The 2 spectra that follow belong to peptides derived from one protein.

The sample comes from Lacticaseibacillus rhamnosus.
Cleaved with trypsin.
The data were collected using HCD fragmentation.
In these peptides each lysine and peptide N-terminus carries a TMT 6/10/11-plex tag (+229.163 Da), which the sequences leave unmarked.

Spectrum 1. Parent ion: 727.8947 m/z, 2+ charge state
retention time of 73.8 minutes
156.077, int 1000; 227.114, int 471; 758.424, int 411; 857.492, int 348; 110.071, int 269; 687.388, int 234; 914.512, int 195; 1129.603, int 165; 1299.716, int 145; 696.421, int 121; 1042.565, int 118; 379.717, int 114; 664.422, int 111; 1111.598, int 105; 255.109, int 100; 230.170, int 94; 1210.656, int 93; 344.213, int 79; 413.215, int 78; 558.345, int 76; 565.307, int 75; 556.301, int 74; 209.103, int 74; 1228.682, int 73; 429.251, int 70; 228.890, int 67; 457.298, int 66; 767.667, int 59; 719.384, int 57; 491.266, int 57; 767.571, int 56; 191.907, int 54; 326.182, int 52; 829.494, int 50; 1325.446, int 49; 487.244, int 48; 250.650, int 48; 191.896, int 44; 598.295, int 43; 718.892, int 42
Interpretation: NITEAVGQSVAH
Probability: 99%
Explained peaks: 156.077 [y1], 227.114 [y2], 326.182 [y3], 413.215 [y4], 598.295 [y6], 344.213 [b1], 457.298 [b2], 558.345 [b3], 687.388 [b4], 758.424 [b5], 857.492 [b6], 914.512 [b7], 1042.565 [b8], 1129.603 [b9], 1228.682 [b10], 1299.716 [b11], 209.103 [y2-H2O], 1111.598 [b9-H2O], 1210.656 [b10-H2O], 829.494 [a6], 718.892 [parent-H2O++], 719.384 [parent-NH3++], 110.071 [imm. H], 230.170 [cleaved tag]

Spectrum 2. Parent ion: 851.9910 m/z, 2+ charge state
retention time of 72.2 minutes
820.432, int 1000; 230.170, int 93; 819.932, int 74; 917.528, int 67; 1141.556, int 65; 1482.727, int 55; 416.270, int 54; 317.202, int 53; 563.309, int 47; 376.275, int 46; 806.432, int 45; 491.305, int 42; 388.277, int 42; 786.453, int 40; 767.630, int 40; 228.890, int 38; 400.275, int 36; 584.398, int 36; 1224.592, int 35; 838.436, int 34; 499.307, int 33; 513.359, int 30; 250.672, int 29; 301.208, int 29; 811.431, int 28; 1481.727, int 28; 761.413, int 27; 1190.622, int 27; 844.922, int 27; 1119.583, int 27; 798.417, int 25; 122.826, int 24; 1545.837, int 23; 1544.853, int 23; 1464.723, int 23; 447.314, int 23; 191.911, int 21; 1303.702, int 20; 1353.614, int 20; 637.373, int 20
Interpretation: AVIASN[+0.9840]AQEAAAK
Probability: 98%
Explained peaks: 376.275 [y1], 447.314 [y2], 917.528 [y7], 1119.583 [y9], 1190.622 [y10], 1303.702 [y11], 301.208 [b1], 400.275 [b2], 513.359 [b3], 584.398 [b4], 786.453 [b6], 230.170 [cleaved tag]

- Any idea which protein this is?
  Pyruvate kinase (pyk, A0A7Y7UHL5).

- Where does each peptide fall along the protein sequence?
  NITEAVGQSVAH (357-368), AVIASNAQEAAAK (494-506).

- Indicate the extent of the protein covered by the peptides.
  25 out of 588 residues (4%).